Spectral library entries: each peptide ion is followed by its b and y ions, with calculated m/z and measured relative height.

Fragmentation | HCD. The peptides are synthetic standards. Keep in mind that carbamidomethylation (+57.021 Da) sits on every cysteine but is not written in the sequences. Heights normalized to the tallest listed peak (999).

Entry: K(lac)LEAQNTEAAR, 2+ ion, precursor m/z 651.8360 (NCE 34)
175.12 337 y1+
246.16 43 y2+
314.21 202 b2+
317.19 76 y3+
443.25 244 b3+
446.24 42 y4+
661.33 194 y6+
789.38 176 y7+
860.42 412 y8+
989.46 999 y9+
1102.55 260 y10+

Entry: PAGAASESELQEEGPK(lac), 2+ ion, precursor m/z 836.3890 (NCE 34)
169.10 573 b2+
226.12 24 b3+
297.16 43 b4+
368.19 643 b5+
455.22 34 b6+
1304.59 999 y11+
1503.68 223 y14+
1574.72 99 y15+

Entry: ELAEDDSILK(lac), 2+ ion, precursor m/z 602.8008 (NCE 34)
219.13 999 y1+
243.13 106 b2+
314.17 60 b3+
332.22 521 y2+
443.21 21 b4+
445.30 16 y3+
558.24 28 b5+
673.27 17 b6+
760.30 48 b7+
873.38 14 b8+

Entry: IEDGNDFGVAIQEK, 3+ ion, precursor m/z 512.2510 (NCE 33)
147.11 419 y1+
243.13 288 b2+
276.16 167 y2+
404.21 338 y3+
588.34 999 y5+
644.25 477 b6+
687.40 136 y6+
744.43 584 y7+
848.34 58 b8+

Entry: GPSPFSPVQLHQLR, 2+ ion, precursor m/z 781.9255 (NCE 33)
155.08 169 b2+
175.12 139 y1+
242.11 107 b3+
288.20 159 y2+
339.17 25 b4+
416.26 104 y3+
486.23 17 b5+
495.80 139 y8++
539.31 220 y9++
553.32 199 y4+
573.27 45 b6+
612.85 31 y10++
661.37 370 y11++
666.40 138 y5+
704.89 28 y12++
794.46 177 y6+
893.53 77 y7+
990.58 999 y8+
1077.62 565 y9+
1147.59 28 b11+
1224.68 212 y10+
1321.74 242 y11+
1408.77 192 y12+

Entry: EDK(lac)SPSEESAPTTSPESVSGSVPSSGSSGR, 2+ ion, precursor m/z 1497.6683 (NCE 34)
175.12 44 y1+
232.14 25 y2+
319.17 42 y3+
445.19 73 b3+
463.23 51 y5+
550.26 59 y6+
637.29 28 y7+
734.34 999 y8+
833.41 72 y9+
845.35 19 b7+
920.44 44 y10+
931.94 21 y20++
977.46 112 y11+
1064.50 277 y12+
1132.46 26 b10+
1163.57 45 y13+
1250.60 94 y14+
1476.69 216 y16+
1563.72 136 y17+
1664.77 37 y18+
1862.87 190 y20+
1933.91 34 y21+

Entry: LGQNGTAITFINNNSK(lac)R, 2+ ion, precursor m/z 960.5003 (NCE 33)
171.11 84 b2+
175.12 409 y1+
299.17 62 b3+
375.24 51 y2+
462.27 64 y3+
576.31 65 y4+
642.32 70 b7+
690.35 100 y5+
804.40 374 y6+
917.48 355 y7+
1064.55 571 y8+
1165.60 999 y9+
1278.68 571 y10+
1349.72 557 y11+
1450.76 180 y12+
1507.79 254 y13+
1621.83 106 y14+